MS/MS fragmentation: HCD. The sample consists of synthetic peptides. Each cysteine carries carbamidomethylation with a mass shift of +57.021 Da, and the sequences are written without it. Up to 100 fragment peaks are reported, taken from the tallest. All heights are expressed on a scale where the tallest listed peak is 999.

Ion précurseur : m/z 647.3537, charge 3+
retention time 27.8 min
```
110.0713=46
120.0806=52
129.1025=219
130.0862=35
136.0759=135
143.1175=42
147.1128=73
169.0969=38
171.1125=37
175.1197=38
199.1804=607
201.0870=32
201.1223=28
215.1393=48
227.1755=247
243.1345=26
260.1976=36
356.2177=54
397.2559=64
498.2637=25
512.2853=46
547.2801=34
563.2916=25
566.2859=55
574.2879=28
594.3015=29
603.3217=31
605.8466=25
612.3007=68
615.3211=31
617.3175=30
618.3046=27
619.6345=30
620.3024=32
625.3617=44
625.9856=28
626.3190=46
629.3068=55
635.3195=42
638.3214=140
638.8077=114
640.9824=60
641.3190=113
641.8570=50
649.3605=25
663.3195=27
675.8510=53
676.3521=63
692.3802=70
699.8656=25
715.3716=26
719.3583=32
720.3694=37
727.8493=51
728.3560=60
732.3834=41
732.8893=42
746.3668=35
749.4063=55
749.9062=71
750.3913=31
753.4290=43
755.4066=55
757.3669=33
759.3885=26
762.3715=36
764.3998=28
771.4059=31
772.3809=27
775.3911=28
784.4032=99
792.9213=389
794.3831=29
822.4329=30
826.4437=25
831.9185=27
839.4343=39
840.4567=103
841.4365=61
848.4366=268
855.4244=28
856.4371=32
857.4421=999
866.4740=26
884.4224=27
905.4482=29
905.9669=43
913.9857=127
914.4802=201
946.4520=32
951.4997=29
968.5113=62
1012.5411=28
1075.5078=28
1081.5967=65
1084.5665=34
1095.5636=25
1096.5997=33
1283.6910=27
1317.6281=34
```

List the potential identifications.
1) IIESNSSKIQSQIDHIK: near certain, 99%

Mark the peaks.
857.4421 = y15^2 | 199.1804 = a2 | 792.9213 = y14^2 | 848.4366 = y15-18^2 | 227.1755 = b2 | 129.1025 = y1-18 | 914.4802 = y16^2 isotope | 913.9857 = y16^2 | 840.4567 = y7 | 784.4032 = y14-17^2 | 147.1128 = y1 | 749.9062 = y13^2 isotope | 692.3802 = y12^2 | 1081.5967 = y9 | 397.2559 = y3 | 968.5113 = y8 | 841.4365 = b8-18 | 749.4063 = y13^2 | 356.2177 = b3 | 215.1393 = internal IE-28 | 110.0713 = Imm-H | 626.3190 = b6-18 | 512.2853 = y4 | 625.3617 = y5 | 753.4290 = y6 | 260.1976 = y2 | 130.0862 = y1-17 | 951.4997 = y8-17 | 831.9185 = b15-18^2 | 243.1345 = internal IE